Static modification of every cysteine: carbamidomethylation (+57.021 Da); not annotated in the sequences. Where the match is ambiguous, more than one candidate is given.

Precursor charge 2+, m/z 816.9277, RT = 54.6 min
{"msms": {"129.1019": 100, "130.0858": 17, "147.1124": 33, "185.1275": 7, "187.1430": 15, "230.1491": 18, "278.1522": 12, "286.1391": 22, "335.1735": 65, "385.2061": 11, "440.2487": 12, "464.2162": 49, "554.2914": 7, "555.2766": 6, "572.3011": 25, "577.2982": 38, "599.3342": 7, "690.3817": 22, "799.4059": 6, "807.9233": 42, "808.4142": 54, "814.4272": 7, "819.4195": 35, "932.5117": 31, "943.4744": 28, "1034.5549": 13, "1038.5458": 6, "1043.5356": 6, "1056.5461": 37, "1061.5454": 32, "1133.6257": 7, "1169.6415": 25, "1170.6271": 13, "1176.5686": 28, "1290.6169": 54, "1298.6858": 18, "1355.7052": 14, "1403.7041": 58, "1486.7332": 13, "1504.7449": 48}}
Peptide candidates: {"KTLNDELEIIEGMK": "99%"}
Calculated monoisotopic mass: 1631.8440 Da
Explained intensity: 90%
Bond coverage: 13 of 13
From protein: 60 kDa heat shock protein, mitochondrial (HSPD1, P10809)
Species: Homo sapiens
Measured neutral mass: 1631.841 Da
Residues whose order the peaks leave open: none
Peak assignments: y1 +K at 147.1124; y2 +M at 278.1522; y3 +G at 335.1735; y4 +E at 464.2162; y5 +I at 577.2982; y6 +I at 690.3817; y7 +E at 819.4195; y8 +L at 932.5117; y9 +E at 1061.5454; y10 +D at 1176.5686; y11 +N at 1290.6169; y12 +L at 1403.7041; y13 +T at 1504.7449; b2 +KT at 230.1491; b5 +LND at 572.3011; b7 +EL at 814.4272; b8 +E at 943.4744; b9 +I at 1056.5461; b10 +I at 1169.6415; b11 +E at 1298.6858; b12 +G at 1355.7052; b13 +M at 1486.7332; y1-H2O at 129.1019; y1-NH3 at 130.0858; y9-H2O at 1043.5356; b4-NH3 at 440.2487; b5-H2O at 554.2914; b5-NH3 at 555.2766; b9-H2O at 1038.5458; precursor-H2O 2+ at 807.9233; precursor-NH3 2+ at 808.4142

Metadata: Species: Homo sapiens. Fragmentation mode: HCD.